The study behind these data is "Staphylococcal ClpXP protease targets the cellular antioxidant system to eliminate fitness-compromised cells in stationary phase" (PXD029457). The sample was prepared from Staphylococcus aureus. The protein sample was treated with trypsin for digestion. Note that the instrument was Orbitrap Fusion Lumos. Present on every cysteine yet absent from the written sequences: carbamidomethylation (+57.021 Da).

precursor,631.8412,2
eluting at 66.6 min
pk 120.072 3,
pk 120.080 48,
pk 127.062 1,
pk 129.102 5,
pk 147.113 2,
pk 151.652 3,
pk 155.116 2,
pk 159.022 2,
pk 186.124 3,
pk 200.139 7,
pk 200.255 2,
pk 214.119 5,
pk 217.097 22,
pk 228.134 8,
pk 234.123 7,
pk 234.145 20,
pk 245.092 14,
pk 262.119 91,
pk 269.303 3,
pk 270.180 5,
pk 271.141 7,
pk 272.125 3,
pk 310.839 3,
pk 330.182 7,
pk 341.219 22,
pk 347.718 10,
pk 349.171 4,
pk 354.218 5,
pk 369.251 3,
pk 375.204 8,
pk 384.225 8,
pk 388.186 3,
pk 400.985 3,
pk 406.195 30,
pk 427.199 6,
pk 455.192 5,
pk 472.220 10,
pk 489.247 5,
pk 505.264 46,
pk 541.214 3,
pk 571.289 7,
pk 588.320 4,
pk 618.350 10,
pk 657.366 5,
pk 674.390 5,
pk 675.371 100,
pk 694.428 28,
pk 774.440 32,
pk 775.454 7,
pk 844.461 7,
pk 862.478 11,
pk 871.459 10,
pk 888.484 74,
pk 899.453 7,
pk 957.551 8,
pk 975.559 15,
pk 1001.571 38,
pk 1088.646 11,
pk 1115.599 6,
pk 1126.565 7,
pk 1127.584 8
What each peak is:
m/z 147.113: y1 +K
m/z 234.145: y2 +S
m/z 349.171: y3 +D
m/z 406.195: y4 +G
m/z 505.264: y5 +V
m/z 618.350: y6 +I
m/z 675.371: y7 +G
m/z 774.440: y8 +V
m/z 888.484: y9 +N
m/z 1001.571: y10 +I
m/z 1115.599: y11 +N
m/z 262.119: b2 +FN
m/z 375.204: b3 +I
m/z 489.247: b4 +N
m/z 588.320: b5 +V
m/z 129.102: y1-H2O
m/z 388.186: y4-H2O
m/z 657.366: y7-H2O
m/z 871.459: y9-NH3
m/z 245.092: b2-NH3
m/z 472.220: b4-NH3
m/z 571.289: b5-NH3
m/z 234.123: a2
m/z 186.124: int NV-CO
m/z 214.119: int NV
m/z 228.134: int NI
m/z 270.180: int VGI
m/z 271.141: int NVG
m/z 272.125: int VGD
m/z 369.251: int VGIV
m/z 384.225: int INVG
m/z 120.080: imm. F
Peptide: FNINVGIVGDSK - 0.99
Modifications: none
Elemental formula: C56H91N15O18
Calculated mass: 1261.6667 Da
Matched intensity: 74%
Bond coverage: 11 of 11
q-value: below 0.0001
Order taken from the database: none
Another precursor seems to contribute: KADVFISTILIPGAKPPK [z=3] - b2 200.139, y3 341.219, b6 674.390, y7 694.428, b9 975.559, b10 1088.646